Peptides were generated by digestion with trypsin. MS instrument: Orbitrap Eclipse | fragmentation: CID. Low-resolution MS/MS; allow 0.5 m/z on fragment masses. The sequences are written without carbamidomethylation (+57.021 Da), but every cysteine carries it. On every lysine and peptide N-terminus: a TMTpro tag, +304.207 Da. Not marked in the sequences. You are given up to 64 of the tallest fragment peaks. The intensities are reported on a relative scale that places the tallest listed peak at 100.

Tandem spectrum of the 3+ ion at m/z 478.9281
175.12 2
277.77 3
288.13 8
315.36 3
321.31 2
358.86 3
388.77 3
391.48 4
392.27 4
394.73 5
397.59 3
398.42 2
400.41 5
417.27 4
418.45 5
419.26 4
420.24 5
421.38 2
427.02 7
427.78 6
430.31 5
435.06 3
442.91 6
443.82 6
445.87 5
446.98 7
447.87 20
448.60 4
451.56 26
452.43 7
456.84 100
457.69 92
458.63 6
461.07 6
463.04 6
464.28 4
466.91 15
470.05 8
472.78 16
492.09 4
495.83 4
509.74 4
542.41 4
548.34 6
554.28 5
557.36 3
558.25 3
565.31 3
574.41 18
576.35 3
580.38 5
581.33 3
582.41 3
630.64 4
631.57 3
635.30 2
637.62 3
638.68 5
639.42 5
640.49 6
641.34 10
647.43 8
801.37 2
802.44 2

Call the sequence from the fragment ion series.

A neutral mass of 1433.762 Da follows from the precursor at m/z 478.9281 with charge 3+.

y ladder, starting at 19.018 for water plus a proton, read from the C-terminus:
y1 175.12: +156.10 = R
y2 288.13: +113.01 = L/I
y3 417.27: +129.14 = E
y4 554.28: +137.01 = H
y5 641.34: +87.06 = S
MH+ - last y ion: 793.43 = a gap (could be G + K(+304.21), after taking off the terminal +304.21, in either order)

Take a proton (1.007) as the start and read the b series from the N-terminus:
b1 418.45: +417.44 = L/I with the terminal +304.21
b3 576.35: +157.90 = a gap (could be A + S, or G + T, in either order)
b4 647.43: +71.08 = A

Joining the ladders at b 647.43 and y 641.34: 147.01 = tentatively F, or M(+15.99)

Partial sequence: L{157.90}A{147.01}SHELR. Mass does not tell L from I, so L stands for either.

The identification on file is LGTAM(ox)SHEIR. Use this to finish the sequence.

157.90 = GT (calculated 158.069)
147.01 = M(ox) (calculated 147.035)
Calculated mass 1433.762 Da; observed 1433.762 Da.

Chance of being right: 99%
Identified fragments: [(574.41, "b8²⁺"), (641.34, "y5"), (647.43, "b4"), (288.13, "y2"), (548.34, "a3"), (418.45, "b1"), (554.28, "y4"), (417.27, "y3"), (576.35, "b3"), (175.12, "y1")]